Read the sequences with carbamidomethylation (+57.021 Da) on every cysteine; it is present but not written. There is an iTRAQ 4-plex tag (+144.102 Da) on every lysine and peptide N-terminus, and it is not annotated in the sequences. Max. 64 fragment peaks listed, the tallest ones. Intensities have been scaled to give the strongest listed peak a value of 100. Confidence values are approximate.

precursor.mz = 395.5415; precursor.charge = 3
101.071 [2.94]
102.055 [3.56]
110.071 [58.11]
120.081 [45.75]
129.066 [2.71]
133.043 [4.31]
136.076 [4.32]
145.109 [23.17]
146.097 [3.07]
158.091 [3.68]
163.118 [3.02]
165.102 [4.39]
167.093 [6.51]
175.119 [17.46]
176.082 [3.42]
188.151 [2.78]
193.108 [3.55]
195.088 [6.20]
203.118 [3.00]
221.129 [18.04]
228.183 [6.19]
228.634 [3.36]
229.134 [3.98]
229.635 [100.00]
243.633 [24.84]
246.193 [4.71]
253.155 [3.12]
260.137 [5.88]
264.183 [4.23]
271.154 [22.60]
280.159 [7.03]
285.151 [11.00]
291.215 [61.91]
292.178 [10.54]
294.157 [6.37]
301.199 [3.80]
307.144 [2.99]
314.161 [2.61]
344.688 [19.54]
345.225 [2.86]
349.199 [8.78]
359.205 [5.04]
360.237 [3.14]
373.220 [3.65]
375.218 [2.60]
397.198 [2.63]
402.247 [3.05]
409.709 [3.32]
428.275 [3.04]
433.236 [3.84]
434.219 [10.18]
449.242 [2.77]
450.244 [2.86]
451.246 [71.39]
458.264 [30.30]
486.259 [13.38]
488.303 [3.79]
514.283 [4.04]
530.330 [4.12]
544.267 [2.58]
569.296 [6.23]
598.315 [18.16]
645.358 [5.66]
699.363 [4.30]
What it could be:
- FGHTFCK, probability 99%
Mods: only the fixed ones
Calculated monoisotopic mass: 1183.6052 Da
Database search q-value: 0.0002
Species: Mus musculus
Neutral mass: 1183.603 Da
Residues whose order the peaks leave open: none
Peaks accounted for: 451.246 y2, 291.215 y1, 110.071 Imm-H, 120.081 Imm-F, 458.264 a3, 243.633 b3++, 145.109 whole tag, 598.315 y3, 486.259 b3, 285.151 b4-H2O++, 292.178 b1, 434.219 y2-NH3, 349.199 b2, 167.093 internal GH-CO, 294.157 b4++, 569.296 b4-H2O, 195.088 internal GH, 133.043 Imm-C(cam), 699.363 y4, 264.183 a1, 433.236 y2-H2O, 409.709 y5-H2O++

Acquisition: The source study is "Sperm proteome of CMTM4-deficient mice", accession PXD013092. Sample species: Mus musculus. The peptides come from proteins digested with trypsin. Tandem mass spectra were obtained on Q Exactive.